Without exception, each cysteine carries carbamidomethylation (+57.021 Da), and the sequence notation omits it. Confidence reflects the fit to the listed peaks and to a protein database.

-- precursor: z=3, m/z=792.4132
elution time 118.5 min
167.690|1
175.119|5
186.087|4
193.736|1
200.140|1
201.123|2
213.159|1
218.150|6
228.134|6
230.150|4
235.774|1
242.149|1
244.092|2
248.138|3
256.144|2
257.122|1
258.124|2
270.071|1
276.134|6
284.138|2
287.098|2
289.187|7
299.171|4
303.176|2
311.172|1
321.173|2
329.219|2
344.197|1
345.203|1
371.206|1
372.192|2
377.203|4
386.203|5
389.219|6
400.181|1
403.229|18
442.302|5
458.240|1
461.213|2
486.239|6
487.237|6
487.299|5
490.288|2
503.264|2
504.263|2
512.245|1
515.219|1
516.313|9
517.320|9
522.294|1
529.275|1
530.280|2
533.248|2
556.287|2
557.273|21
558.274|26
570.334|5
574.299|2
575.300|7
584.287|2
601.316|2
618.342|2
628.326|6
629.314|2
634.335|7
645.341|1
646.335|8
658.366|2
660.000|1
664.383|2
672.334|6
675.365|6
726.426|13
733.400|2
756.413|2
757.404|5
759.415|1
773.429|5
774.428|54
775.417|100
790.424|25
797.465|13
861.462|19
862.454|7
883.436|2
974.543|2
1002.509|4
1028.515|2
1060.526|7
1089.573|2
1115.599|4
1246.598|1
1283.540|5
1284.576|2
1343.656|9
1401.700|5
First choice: TKVIESTQDLGNDLAGVM[Oxidation]ALQR
Confidence: confident, 99%
Close rivals: none in contention
Modifications: oxidation on M18
Precursor error: +0.7 ppm
Explained intensity: 24%
Organism: Mus musculus
Measured neutral mass: 2374.218 Da
What each peak is: [(175.119, "y1 +R"), (303.176, "y2 +Q"), (487.299, "y4 +AL"), (634.335, "y5 +M[Oxidation]"), (733.400, "y6 +V"), (790.424, "y7 +G"), (861.462, "y8 +A"), (974.543, "y9 +L"), (1089.573, "y10 +D"), (230.150, "b2 +TK"), (329.219, "b3 +V"), (442.302, "b4 +I"), (759.415, "b7 +EST"), (1002.509, "b9 +QD"), (1115.599, "b10 +L"), (1401.700, "b13 +GND"), (570.334, "y5-CH4SO"), (726.426, "y7-CH4SO"), (797.465, "y8-CH4SO"), (371.206, "b7-H2O++"), (862.454, "b17-H2O++"), (1028.515, "b20-NH3++")]

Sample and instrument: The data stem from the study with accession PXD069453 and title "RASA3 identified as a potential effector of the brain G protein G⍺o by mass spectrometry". organism=Mus musculus. Sample details: material: whole brain lysate immunoprecipitate; treatment: control IgG IP; extract: gel plug in-gel tryptic digest. The protein sample was treated with trypsin for digestion. Setup: Q Exactive Plus, HCD.